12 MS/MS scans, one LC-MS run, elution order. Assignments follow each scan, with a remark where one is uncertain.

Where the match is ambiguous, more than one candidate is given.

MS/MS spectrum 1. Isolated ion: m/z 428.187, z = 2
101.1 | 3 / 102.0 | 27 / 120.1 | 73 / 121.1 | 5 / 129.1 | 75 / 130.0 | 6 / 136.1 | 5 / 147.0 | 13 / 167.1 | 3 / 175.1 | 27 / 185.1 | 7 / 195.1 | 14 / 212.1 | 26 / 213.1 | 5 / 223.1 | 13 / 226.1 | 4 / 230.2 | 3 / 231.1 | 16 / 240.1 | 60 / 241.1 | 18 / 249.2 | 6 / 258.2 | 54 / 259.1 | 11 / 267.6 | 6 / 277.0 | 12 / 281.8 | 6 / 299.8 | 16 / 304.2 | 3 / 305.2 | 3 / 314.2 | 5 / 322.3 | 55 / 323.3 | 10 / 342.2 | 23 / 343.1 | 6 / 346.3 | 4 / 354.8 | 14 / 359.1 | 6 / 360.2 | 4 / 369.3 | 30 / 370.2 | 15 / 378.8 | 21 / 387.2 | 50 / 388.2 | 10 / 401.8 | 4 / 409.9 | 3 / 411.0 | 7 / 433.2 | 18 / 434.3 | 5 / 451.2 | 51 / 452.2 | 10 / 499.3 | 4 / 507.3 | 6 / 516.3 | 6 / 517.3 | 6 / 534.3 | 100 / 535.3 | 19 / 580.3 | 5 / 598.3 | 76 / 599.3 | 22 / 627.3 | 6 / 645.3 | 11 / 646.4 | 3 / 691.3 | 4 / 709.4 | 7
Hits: unassigned

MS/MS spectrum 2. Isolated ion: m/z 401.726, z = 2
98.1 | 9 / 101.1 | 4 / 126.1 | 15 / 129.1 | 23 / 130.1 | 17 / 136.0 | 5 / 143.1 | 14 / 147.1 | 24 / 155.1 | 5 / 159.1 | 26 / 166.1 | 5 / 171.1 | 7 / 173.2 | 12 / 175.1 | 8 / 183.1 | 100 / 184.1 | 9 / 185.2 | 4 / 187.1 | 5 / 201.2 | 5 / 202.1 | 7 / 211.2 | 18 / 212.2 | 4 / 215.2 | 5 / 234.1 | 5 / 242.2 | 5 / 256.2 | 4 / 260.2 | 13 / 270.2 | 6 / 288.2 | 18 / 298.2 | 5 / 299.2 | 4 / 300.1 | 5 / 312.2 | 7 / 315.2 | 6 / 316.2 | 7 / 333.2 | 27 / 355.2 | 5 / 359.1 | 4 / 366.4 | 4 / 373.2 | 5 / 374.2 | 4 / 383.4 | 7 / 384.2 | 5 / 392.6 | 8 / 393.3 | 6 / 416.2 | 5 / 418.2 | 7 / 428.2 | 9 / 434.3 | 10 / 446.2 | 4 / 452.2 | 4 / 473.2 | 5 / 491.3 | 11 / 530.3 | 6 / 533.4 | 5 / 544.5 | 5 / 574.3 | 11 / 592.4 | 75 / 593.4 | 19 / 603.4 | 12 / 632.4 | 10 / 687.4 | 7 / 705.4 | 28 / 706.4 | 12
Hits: unidentified

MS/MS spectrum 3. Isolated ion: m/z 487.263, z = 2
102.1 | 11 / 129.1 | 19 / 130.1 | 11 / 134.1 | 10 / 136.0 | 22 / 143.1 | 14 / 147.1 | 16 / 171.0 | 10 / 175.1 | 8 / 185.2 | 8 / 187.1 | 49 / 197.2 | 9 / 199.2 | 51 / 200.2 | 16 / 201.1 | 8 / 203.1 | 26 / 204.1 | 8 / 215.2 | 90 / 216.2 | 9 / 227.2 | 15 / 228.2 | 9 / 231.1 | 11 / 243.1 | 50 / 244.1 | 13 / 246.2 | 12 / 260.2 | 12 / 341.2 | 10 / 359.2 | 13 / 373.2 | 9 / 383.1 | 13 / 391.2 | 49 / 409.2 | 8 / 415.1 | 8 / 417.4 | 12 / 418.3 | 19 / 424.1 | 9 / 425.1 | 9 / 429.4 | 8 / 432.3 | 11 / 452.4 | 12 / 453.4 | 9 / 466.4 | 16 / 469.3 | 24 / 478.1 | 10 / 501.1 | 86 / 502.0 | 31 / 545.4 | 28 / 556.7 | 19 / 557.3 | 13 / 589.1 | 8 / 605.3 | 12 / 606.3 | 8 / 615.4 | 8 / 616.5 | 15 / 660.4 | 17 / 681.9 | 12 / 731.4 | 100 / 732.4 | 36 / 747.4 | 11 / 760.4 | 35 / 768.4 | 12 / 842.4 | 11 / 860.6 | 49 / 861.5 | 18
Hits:
* LEADGELVK | confident, 98%
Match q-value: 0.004
Labelled peaks: 147.1 y(1), 246.2 y(2), 359.2 y(3), 545.4 y(5), 660.4 y(6), 731.4 y(7), 860.6 y(8), 243.1 b(2), 429.4 b(4), 615.4 b(6), 215.2 a(2), 732.4 y(7) isotope, 861.5 y(8) isotope

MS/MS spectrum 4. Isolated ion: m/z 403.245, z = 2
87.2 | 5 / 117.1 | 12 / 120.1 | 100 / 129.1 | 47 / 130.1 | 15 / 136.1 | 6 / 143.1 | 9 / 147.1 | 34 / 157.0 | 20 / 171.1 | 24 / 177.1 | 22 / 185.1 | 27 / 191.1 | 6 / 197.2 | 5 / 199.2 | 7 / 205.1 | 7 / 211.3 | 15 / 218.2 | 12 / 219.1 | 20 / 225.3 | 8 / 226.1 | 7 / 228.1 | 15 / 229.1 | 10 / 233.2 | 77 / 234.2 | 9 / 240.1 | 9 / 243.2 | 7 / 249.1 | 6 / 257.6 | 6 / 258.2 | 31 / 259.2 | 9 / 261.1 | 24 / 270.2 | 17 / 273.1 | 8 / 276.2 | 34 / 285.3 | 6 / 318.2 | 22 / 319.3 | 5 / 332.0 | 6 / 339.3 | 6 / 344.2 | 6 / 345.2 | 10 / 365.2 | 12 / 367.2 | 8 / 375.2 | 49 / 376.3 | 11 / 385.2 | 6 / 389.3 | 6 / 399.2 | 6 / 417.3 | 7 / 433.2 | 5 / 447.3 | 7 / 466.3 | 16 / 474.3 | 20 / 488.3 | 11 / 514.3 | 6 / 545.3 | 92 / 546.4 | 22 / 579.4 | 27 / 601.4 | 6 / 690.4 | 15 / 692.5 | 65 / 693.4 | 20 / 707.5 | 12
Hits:
* IFAVVEK | probable, 95%
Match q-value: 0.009
Labelled peaks: 147.1 y(1), 276.2 y(2), 375.2 y(3), 474.3 y(4), 545.3 y(5), 692.5 y(6), 261.1 b(2), 332.0 b(3), 129.1 y(1)-H2O, 258.2 y(2)-H2O, 243.2 b(2)-H2O, 233.2 a(2), 120.1 F immonium, 376.3 y(3) isotope, 546.4 y(5) isotope, 693.4 y(6) isotope

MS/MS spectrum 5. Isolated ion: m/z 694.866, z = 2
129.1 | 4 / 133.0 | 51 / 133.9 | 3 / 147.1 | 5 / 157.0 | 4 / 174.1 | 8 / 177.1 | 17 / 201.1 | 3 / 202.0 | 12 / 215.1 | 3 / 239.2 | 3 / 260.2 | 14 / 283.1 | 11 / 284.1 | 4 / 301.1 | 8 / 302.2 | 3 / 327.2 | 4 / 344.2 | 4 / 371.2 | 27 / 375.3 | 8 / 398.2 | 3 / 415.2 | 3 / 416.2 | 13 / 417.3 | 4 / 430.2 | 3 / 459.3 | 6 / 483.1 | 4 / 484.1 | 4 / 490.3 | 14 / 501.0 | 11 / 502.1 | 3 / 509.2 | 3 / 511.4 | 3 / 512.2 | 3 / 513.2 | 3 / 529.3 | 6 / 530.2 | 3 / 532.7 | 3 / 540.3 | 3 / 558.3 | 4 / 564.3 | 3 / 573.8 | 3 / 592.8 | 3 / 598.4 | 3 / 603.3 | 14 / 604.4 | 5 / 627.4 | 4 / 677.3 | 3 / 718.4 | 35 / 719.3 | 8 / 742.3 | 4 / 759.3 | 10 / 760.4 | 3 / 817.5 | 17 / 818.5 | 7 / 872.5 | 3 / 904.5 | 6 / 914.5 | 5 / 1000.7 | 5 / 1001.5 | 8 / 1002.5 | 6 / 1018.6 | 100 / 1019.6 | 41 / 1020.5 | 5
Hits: no confident match

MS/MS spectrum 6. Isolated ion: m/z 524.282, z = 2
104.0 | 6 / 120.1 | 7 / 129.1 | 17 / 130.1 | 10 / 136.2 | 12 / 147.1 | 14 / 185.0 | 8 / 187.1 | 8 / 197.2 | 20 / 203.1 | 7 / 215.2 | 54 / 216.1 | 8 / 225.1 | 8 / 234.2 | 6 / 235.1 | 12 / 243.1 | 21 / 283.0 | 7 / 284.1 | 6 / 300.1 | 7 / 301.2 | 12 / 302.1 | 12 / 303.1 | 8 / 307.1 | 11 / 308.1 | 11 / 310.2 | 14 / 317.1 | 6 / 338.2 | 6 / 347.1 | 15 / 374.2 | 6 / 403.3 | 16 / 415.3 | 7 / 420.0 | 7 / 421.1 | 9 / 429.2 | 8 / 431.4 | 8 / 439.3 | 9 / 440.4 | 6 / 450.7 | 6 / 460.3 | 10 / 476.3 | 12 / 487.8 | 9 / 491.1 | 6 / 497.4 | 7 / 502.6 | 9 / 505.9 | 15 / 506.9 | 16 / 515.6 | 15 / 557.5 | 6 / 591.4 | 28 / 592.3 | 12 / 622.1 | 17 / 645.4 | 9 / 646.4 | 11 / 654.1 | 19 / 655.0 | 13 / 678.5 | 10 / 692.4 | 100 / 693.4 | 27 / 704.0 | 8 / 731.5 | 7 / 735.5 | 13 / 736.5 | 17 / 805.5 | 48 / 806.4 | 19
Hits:
* ELITDESIK | confident, 98%
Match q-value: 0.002
Labelled peaks: 147.1 y(1), 476.3 y(4), 591.4 y(5), 692.4 y(6), 805.5 y(7), 403.3 y(7)++, 243.1 b(2), 129.1 y(1)-H2O, 225.1 b(2)-H2O, 338.2 b(3)-H2O, 439.3 b(4)-H2O, 215.2 a(2), 429.2 a(4), 515.6 precursor-H2O++, 592.3 y(5) isotope, 693.4 y(6) isotope, 806.4 y(7) isotope

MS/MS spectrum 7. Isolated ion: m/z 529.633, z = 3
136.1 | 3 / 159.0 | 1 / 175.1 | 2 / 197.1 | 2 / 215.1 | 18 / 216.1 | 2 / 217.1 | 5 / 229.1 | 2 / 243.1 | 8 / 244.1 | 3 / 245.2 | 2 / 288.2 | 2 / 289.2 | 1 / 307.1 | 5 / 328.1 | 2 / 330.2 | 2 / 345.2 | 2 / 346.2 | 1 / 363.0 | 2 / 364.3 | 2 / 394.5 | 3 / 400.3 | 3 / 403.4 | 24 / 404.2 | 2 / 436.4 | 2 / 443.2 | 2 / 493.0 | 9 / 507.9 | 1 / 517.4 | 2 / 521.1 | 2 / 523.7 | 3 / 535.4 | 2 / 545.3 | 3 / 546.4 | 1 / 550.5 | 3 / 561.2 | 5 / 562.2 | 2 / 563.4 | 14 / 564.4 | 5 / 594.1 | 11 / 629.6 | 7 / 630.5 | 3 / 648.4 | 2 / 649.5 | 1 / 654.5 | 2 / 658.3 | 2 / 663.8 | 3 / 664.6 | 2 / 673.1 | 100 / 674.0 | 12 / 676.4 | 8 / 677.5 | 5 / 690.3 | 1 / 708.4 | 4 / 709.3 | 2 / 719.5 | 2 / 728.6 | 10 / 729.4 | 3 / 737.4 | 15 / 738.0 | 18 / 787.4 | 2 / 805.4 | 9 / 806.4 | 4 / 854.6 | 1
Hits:
* LESASDITVLNRIR | confident, 99%
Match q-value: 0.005
Labelled peaks: 175.1 y(1), 493.0 y(8)++, 550.5 y(9)++, 594.1 y(10)++, 629.6 y(11)++, 673.1 y(12)++, 737.4 y(13)++, 243.1 b(2), 728.6 y(13)-H2O++, 400.3 b(8)-H2O++, 563.4 b(11)-H2O++, 215.1 a(2)

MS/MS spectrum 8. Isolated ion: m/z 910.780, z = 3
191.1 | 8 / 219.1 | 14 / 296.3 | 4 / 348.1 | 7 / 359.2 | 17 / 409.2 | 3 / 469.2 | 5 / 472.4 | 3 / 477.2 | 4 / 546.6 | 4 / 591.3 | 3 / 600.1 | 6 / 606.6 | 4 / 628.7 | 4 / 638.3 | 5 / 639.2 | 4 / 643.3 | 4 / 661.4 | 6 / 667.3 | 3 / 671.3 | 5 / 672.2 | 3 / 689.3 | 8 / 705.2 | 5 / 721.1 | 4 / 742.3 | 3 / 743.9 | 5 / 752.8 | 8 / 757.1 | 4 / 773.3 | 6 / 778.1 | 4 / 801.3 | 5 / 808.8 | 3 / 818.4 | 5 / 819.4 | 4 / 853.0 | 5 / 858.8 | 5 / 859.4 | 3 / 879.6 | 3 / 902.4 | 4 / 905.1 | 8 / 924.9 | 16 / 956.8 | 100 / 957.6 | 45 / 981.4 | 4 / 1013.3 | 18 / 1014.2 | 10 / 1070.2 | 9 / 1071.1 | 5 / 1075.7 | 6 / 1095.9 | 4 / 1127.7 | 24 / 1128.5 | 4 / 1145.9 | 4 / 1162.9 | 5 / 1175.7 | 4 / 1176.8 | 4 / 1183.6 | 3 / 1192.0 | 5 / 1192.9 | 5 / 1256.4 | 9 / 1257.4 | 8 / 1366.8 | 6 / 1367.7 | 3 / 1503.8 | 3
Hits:
* FAEENNIPVVIHGM[Oxidation]SPTQYNLPDK with an M+1 precursor | probable, 90%
Labelled peaks: 359.2 y(3), 472.4 y(4), 1075.7 y(9), 1366.8 y(12), 1503.8 y(13), 752.8 y(13)++, 956.8 y(17)++, 1013.3 y(18)++, 1070.2 y(19)++, 1256.4 y(22)++, 219.1 b(2), 348.1 b(3), 477.2 b(4), 591.3 b(5), 705.2 b(6), 818.4 b(7), 859.4 y(7)-H2O, 801.3 b(7)-NH3, 191.1 a(2), 1367.7 y(12) isotope

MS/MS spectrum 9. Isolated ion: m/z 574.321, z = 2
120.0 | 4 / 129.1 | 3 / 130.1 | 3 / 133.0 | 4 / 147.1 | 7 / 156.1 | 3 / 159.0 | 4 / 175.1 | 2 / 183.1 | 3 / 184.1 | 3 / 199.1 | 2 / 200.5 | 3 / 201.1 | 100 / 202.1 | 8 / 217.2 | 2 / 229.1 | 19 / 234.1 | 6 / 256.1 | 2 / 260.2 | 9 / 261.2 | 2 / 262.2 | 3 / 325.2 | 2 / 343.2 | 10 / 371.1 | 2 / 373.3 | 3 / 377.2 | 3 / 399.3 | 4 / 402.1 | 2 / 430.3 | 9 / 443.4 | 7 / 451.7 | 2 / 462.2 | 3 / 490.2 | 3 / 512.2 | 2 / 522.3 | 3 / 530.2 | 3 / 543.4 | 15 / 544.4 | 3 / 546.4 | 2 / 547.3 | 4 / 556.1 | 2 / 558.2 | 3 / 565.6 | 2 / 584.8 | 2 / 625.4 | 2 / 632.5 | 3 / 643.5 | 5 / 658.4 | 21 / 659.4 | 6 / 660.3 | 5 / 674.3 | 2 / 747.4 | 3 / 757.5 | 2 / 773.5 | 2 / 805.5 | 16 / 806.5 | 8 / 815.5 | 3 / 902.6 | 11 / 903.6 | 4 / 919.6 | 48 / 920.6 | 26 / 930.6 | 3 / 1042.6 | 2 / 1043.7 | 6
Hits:
* EVIFDIGGGIK | likely, 80%
Labelled peaks: 147.1 y(1), 260.2 y(2), 806.5 y(8), 919.6 y(9), 229.1 b(2), 129.1 y(1)-H2O, 902.6 y(9)-NH3, 201.1 a(2), 120.0 F immonium, 903.6 y(9)-NH3 isotope, 920.6 y(9) isotope

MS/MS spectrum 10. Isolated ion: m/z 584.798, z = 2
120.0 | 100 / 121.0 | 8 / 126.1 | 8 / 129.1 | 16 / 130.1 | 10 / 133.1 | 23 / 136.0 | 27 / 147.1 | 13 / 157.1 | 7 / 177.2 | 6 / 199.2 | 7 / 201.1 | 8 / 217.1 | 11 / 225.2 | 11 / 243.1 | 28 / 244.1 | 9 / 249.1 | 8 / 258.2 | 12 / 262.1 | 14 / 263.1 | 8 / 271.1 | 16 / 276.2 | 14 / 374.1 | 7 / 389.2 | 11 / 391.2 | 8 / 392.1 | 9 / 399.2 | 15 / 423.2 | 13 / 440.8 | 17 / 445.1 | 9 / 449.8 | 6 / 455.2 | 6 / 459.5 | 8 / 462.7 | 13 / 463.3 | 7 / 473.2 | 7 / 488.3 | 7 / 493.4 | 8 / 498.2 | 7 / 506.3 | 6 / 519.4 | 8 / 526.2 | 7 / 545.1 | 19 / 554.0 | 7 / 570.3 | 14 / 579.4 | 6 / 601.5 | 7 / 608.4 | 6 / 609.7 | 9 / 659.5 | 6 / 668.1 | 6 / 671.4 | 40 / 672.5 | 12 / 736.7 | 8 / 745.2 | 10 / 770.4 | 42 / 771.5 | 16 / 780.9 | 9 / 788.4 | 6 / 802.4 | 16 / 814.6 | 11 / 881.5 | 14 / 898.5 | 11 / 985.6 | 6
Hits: unassigned

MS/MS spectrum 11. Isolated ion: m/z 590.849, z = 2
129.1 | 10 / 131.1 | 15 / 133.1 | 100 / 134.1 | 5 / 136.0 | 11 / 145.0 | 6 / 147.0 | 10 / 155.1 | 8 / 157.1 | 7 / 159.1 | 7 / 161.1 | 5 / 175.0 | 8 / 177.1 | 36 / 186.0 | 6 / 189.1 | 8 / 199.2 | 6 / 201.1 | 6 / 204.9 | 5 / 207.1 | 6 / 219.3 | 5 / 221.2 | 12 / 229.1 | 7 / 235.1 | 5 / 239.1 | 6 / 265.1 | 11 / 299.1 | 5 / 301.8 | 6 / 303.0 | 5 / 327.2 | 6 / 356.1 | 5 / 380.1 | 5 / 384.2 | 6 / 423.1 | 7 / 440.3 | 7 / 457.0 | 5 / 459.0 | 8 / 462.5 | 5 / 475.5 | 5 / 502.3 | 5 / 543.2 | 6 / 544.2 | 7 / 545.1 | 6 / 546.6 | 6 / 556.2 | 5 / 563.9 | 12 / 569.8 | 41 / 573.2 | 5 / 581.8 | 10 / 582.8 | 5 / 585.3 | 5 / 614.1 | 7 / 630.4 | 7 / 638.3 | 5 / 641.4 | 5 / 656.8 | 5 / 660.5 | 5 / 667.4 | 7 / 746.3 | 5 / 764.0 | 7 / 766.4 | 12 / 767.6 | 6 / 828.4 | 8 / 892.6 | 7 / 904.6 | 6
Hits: no confident match

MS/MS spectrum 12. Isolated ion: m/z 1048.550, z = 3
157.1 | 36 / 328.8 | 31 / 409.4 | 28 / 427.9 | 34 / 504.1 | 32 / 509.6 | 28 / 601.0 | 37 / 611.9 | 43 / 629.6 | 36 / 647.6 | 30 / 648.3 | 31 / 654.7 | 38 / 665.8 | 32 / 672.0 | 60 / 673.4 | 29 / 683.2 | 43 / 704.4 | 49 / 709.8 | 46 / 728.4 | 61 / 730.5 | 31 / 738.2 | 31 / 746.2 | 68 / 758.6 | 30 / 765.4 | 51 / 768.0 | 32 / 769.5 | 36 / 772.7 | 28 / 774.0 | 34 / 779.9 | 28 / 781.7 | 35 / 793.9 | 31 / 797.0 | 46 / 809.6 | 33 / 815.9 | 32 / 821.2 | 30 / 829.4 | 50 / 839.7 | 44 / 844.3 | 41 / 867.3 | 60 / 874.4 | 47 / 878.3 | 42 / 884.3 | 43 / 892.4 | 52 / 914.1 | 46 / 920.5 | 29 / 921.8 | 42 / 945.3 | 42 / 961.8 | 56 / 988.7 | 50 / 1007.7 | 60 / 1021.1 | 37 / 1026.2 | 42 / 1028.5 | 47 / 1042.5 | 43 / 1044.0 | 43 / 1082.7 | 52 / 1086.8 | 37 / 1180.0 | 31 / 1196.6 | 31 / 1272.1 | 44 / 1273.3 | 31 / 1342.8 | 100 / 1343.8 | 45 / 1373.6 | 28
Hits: no confident match

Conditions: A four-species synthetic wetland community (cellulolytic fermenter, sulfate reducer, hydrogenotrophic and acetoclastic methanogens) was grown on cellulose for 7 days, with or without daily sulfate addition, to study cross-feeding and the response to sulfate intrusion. Conditions of this sample: organism: Ruminiclostridium cellulolyticum + Desulfovibrio vulgaris + Methanospirillum hungatei + Methanosaeta concilii; strain: H10 + Hildenborough + JF-1 + GP6; material: cells (quad-culture cell pellet); medium: modified VM medium with 10 g/L cellulose. Cleavage enzyme: trypsin. The peptide ions were fragmented by HCD; the mass spectrometer was LTQ Orbitrap Elite. The fragment scans are low resolution (about ±0.5 m/z).